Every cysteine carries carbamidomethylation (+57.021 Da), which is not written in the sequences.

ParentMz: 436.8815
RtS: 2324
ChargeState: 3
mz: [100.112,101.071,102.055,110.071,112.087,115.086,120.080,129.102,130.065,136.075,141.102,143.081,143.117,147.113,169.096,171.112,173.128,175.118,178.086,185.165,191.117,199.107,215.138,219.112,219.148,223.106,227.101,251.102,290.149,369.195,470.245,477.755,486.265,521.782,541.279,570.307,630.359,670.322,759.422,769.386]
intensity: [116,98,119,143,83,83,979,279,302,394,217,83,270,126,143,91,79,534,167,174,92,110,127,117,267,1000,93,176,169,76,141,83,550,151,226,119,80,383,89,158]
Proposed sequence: SYAAFVEATGHR, 0.99
Modifications: none
Chemical formula: C58H85N17O18
Matched intensity: 57%
Bonds covered: 7 of 11
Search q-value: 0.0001
Source protein: Sulfatase-modifying factor enzyme-like domain-containing protein (NITMOv2_2373, A0A0K2GCW0)
Peaks accounted for:
ion	m/z
y1 +R	175.118
y3 +GH	369.195
y4 +T	470.245
y5 +A	541.279
y6 +E	670.322
y7 +V	769.386
b2 +SY	251.102
a2	223.106
internal AA-CO	115.086
internal AA	143.081
internal AF-CO	191.117
internal AF	219.112
internal AAF	290.149
immonium E	102.055
immonium H	110.071
immonium R-NH3	112.087
immonium F	120.080
immonium Y	136.075

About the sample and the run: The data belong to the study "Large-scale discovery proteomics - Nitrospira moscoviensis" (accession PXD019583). Organism(s): Nitrospira moscoviensis. Conditions of this sample: run type: fraction series; strain: M-1; genome: NZ_CP011801.1; material: cells; medium: NOB mineral salts medium with nitrite; setting: membrane bioreactor, steady state; extract: soluble protein fraction, high pH reversed-phase fractionated; fraction: high pH fraction 4. For digestion, trypsin was used. Spectra were acquired on Q Exactive.